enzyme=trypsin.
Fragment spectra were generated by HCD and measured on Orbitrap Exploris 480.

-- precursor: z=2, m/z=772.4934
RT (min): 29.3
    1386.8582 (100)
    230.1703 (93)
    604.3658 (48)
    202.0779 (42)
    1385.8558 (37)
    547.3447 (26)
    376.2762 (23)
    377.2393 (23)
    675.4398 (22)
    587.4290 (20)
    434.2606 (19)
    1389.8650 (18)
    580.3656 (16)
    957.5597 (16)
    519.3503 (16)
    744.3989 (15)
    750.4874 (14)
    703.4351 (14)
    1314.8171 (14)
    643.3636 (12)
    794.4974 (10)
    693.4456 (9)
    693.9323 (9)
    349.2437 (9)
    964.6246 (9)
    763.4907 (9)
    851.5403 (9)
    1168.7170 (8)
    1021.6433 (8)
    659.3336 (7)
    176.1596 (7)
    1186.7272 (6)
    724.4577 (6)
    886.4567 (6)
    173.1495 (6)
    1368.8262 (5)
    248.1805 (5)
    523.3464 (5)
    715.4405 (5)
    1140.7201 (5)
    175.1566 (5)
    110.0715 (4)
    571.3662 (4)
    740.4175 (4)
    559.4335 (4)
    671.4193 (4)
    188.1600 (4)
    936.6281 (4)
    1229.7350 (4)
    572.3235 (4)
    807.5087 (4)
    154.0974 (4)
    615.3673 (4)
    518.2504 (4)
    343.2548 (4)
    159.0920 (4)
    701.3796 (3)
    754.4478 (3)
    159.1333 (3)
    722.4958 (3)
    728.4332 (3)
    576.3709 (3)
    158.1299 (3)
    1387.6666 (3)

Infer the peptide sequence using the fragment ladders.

The neutral mass is 1542.972 Da for the 2+ precursor at m/z 772.4934.

y series | from C-terminus | start H2O + H+ (19.018):
y1 376.2762: +357.2584 = K(+229.16)
y2 523.3464: +147.0702 = F
y3 580.3656: +57.0192 = G
y4 693.4456: +113.0800 = L/I
y5 794.4974: +101.0518 = T
y6 957.5597: +163.0623 = Y
From the last y ion to the whole peptide (MH+): 586.42 = K(+229.16) with the terminal +229.16

b fragments, read from the N-terminus, starting with one proton (1.007):
b1 587.4290: +586.4217 = K(+229.16) with the terminal +229.16
b2 750.4874: +163.0584 = Y
b3 851.5403: +101.0529 = T
b4 964.6246: +113.0843 = L/I
b5 1021.6433: +57.0187 = G
b6 1168.7170: +147.0737 = F
Last b -> MH+ - H2O (whole peptide): 357.25 = K(+229.16)

With a calculated mass of 1542.974 Da, (tmt)-K(tmt)YTLGFK(tmt) is the matched peptide. Telling L from I takes more than these masses.

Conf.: secure, 99%
Fragment annotation: {"230.1703": "tag ion", "376.2762": "y1", "675.4398": "y4-18", "587.4290": "b1", "580.3656": "y3", "957.5597": "y6", "750.4874": "b2", "794.4974": "y5", "693.4456": "y4", "964.6246": "b4", "763.4907": "precursor-18(2+)", "851.5403": "b3", "1168.7170": "b6", "1021.6433": "b5", "523.3464": "y2", "1140.7201": "a6", "559.4335": "a1", "936.6281": "a4", "722.4958": "a2"}